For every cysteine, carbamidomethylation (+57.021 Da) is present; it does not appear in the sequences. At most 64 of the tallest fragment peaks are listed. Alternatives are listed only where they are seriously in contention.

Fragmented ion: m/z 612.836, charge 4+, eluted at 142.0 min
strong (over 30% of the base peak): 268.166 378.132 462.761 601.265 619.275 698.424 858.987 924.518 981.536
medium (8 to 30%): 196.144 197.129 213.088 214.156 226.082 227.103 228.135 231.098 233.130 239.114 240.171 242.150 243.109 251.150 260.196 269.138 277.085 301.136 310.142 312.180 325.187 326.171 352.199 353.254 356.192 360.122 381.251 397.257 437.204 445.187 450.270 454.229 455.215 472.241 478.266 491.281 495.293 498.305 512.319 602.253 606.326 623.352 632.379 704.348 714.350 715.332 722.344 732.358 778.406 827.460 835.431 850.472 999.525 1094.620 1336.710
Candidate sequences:
- QITEM[Oxidation]LPGILNQLGPESLTHLK, 99%
Molecular formula: C108H182N28O34S | Theoretical neutral mass: 2447.3094 Da | Matched intensity: 76% | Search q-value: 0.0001 | Protein: Transcription factor BTF3 homolog (icd-1, Q18885) | Observed mass: 2447.315 Da | Residues the ladder does not order: Q1-I2, T3-E4, P7-I9, N11-Q12, S17-L18, L21-K22
Peak labels:
y9	981.536
int(LPG)	268.166
y8	924.518
b5	619.275
b5-H2O	601.265
int(TEM[Oxidation])	378.132
y6	698.424
y8++	462.761
y16++	858.987
y4	498.305
int(PGILNQ)	623.352
y10	1094.620
b5-NH3	602.253
int(NQ)	243.109
b4-H2O	454.229
y3	397.257
int(LNQ)	356.192
b4	472.241
a2	214.156
b3-NH3	326.171
int(LN)	228.135
b6	732.358
int(LPGI)	381.251
int(PGILN)	495.293
int(EM[Oxidation])	277.085
b4-NH3	455.215
b6-H2O	714.350
y7	827.460
y2	260.196
y12	1336.710
int(PE)	227.103
b6-NH3	715.332
int(TE)	231.098
b2	242.150
int(HL)	251.150
int(LTH)	352.199
int(TE-H2O)	213.088
b3-H2O	325.187
b9	999.525
y16-NH3++	850.472
int(TH)	239.114
int(TEM[Oxidation]-H2O)	360.122

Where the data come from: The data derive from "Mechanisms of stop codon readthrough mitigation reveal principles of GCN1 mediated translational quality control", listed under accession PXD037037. The study covers Caenorhabditis elegans and Homo sapiens. The peptides come from proteins digested with trypsin. Instrument: Q Exactive HF (fragmentation by HCD).